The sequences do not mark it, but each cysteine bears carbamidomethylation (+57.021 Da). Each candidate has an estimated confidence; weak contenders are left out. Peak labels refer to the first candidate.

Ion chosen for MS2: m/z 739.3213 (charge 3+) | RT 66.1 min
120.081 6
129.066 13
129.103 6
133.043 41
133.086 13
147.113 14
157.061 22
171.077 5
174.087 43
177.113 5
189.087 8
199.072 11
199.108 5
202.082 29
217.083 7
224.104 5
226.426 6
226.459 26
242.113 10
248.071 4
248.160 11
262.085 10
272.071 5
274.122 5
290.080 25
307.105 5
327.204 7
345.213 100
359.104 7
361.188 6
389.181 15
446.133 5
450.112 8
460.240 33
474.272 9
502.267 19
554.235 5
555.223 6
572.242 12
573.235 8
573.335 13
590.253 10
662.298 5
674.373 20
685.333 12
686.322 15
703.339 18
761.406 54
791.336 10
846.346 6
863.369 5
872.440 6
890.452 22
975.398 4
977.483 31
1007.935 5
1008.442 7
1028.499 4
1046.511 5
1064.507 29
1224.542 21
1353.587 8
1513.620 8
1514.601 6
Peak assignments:
mz,ion
147.113,y1 +K
248.160,y2 +T
345.213,y3 +P
460.240,y4 +D
674.373,y6 +TL
761.406,y7 +S
890.452,y8 +E
977.483,y9 +S
1064.507,y10 +S
1224.542,y11 +C
1353.587,y12 +E
1513.620,y13 +C
1007.935,y18^2
202.082,b2 +NS
590.253,b6
703.339,b7 +I
863.369,b8 +C
129.103,y1-H2O
327.204,y3-H2O
872.440,y8-H2O
1046.511,y10-H2O
572.242,b6-H2O
573.235,b6-NH3
685.333,b7-H2O
686.322,b7-NH3
846.346,b8-NH3
975.398,b9-NH3
174.087,a2
171.077,int ST-H2O
189.087,int ST
199.072,int SE-H2O
199.108,int PT
217.083,int SE
224.104,int SPG-H2O
242.113,int SPG
248.071,int CS
262.085,int CE-CO
272.071,int CE-H2O
274.122,int IC
290.080,int CE
389.181,int PGSF
450.112,int CEC
502.267,int PGSFI
662.298,int PGSFIC
120.081,F immonium
133.043,C(cam) immonium
1008.442,y18^2 iso1
Suggested sequence: NSPGSFICECSSESTLDPTK (prob. 0.99)
Modifications: only the fixed ones
Molecular formula: C90H142N24O37S2
Bond coverage: 14 of 19
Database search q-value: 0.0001

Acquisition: The sample originates from Homo sapiens. Conditions of this sample: material: decellularized placental extracellular matrix. The enzyme used for digestion was trypsin. Mass spectrometer: Orbitrap Exploris 480.